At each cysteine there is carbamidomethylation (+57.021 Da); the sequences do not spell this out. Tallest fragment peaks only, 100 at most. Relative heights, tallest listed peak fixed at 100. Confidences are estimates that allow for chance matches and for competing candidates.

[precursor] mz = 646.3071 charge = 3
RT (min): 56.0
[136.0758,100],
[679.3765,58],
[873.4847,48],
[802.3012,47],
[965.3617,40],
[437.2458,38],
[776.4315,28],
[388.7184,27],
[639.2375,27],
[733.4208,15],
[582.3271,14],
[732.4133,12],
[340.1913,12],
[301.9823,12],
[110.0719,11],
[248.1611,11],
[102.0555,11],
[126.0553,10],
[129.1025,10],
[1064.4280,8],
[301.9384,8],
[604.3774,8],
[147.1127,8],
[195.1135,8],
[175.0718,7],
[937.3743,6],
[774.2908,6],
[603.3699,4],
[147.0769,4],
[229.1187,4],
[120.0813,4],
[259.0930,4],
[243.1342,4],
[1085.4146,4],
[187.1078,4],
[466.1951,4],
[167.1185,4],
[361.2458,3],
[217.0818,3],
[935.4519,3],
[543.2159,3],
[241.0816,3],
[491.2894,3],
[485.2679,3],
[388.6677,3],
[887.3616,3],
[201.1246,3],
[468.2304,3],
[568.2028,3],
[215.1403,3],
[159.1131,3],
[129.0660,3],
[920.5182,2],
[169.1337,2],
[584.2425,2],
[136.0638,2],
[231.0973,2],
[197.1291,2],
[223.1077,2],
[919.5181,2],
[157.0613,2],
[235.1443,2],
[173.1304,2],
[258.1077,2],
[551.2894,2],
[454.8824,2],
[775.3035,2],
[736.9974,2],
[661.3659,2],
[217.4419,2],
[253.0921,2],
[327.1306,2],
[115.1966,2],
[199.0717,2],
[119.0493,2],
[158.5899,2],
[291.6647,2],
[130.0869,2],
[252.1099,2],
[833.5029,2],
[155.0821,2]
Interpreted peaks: 136.08 (Imm-Y) | 679.38 (y7) | 873.48 (y9) | 802.30 (b7) | 965.36 (b8) | 437.25 (y9++) | 776.43 (y8) | 388.72 (y8++) | 639.24 (b6) | 582.33 (y6) | 340.19 (y7++) | 110.07 (Imm-H) | 102.06 (Imm-E) | 129.10 (y1-H2O) | 1064.43 (b9) | 147.11 (y1) | 195.11 (int(PP)) | 937.37 (a8) | 167.12 (int(PP-CO)) | 485.27 (y5) | 568.20 (b5) | 169.13 (int(VP-CO)) | 197.13 (int(VP)) | 661.37 (y7-H2O) | 253.09 (b2) | 291.66 (y6++) | 130.09 (y1-NH3) | 155.08 (int(GP))
Candidate: HDDEAAYYVPPPPPSGPK [very high]
Error: -0.4 ppm
Matched intensity: 72%
Bond coverage: 11 of 17
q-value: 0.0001
Observed mass: 1935.899 Da

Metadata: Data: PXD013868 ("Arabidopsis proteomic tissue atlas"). Species: Arabidopsis thaliana. Conditions of this sample: strain: Columbia-0; genotype: wild type. Protein digestion was performed with trypsin. The measurements used Q Exactive HF as the mass spectrometer and HCD for fragmentation.